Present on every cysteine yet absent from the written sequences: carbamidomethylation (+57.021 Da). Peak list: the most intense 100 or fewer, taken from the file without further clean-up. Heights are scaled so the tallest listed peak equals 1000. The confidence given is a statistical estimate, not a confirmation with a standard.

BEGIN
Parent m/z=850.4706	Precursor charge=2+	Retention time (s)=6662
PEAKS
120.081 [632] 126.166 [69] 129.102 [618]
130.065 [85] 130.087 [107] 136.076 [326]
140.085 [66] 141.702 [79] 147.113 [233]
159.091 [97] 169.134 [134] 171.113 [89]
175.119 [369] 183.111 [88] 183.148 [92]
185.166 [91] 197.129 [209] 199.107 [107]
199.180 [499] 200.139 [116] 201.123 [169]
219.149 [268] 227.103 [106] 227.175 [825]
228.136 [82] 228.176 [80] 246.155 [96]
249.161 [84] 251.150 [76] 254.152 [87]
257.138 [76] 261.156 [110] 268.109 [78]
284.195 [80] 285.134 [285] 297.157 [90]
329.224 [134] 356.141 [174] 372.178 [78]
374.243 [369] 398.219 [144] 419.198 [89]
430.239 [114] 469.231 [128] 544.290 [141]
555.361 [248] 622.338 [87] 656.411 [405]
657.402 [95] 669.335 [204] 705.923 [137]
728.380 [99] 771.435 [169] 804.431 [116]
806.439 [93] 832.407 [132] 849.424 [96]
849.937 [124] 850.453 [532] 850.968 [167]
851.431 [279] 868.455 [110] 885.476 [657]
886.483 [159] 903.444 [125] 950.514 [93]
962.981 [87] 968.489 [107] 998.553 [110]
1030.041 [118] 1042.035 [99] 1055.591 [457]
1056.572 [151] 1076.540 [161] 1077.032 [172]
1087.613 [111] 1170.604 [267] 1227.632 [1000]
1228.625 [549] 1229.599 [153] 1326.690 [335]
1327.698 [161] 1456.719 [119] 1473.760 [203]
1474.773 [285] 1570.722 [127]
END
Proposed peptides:
1. LIFVGDGINDTPVLAR (0.99)
Monoisotopic mass: 1698.9305 Da
Cleavages seen: 12 of 15
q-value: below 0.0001
Source protein: Cd(2+)-exporting ATPase (BATR1942_14705, A0ABM5M105)
Precursor neutral mass: 1698.927 Da
Residues whose order the peaks leave open: P12-L14
Explained peaks: [(120.08, "Imm-F"), (169.13, "int PV-CO"), (171.11, "int GI"), (175.12, "y_1"), (197.13, "int PV"), (199.11, "int TP"), (199.18, "a_2"), (200.14, "int IN-CO"), (227.18, "b_2"), (228.14, "int IN"), (228.18, "b_2 M+1"), (246.16, "y_2"), (284.20, "int VLA"), (374.24, "b_3"), (555.36, "y_5"), (656.41, "y_6"), (728.38, "y_14-H2O++"), (771.44, "y_7"), (868.46, "y_8-NH3"), (885.48, "y_8"), (886.48, "y_8 M+1"), (998.55, "y_9"), (1055.59, "y_10"), (1170.60, "y_11"), (1227.63, "y_12"), (1228.63, "y_12 M+1"), (1326.69, "y_13"), (1327.70, "y_13 M+1"), (1473.76, "y_14"), (1474.77, "y_14 M+1")]

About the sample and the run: The biological material was derived from Bacillus atrophaeus ATCC 9372. Conditions of this sample: strain: ATCC 9372; material: spores; extract: SDS-PAGE single band, trypsin digest. The proteins had been digested by trypsin. Acquisition was done on Q Exactive HF.